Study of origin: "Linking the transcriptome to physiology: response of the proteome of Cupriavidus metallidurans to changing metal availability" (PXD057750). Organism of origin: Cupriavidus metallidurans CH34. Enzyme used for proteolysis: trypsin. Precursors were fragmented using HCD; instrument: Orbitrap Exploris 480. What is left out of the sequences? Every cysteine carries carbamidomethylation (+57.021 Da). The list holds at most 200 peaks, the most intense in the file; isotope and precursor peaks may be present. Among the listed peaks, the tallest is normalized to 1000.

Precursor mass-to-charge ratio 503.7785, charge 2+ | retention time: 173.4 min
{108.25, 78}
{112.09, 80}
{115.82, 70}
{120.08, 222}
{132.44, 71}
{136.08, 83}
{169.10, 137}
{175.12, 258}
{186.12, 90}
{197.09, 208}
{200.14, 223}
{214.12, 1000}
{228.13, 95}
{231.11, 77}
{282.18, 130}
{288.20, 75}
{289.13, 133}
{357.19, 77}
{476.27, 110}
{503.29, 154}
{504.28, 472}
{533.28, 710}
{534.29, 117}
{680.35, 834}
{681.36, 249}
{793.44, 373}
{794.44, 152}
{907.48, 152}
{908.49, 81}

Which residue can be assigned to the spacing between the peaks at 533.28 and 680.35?
The residue matching the gap of 147.07 is phenylalanine (F), residue mass 147.07.

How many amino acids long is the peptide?
It has 9 residues.

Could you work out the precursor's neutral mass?
With 1.00728 as the proton mass, (m/z − 1.00728) × 2 = 1005.542 Da.

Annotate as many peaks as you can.
175.12,y_1
476.27,y_4
533.28,y_5
680.35,y_6
793.44,y_7
907.48,y_8
214.12,b_2
289.13,y_2-NH3
197.09,b_2-NH3
186.12,a_2
200.14,int(NI-CO)
228.13,int(NI)
112.09,R-NH3 immonium
120.08,F immonium
534.29,y_5 13C
794.44,y_7 13C
908.49,y_8 13C

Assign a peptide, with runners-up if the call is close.
VNIFGGIMR (secure)

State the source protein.
Succinate--CoA ligase [ADP-forming] subunit beta (sucC1, Q1LF52), residues 325 to 333; it is shared, with other genes numbering 1.

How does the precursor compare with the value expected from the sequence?
By calculation the m/z is 503.7788, which means an error of -0.5 ppm.

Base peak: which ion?
The peak at m/z 214.12 is assigned to b_2, which represents the first 2 residues (VN), charge 1+.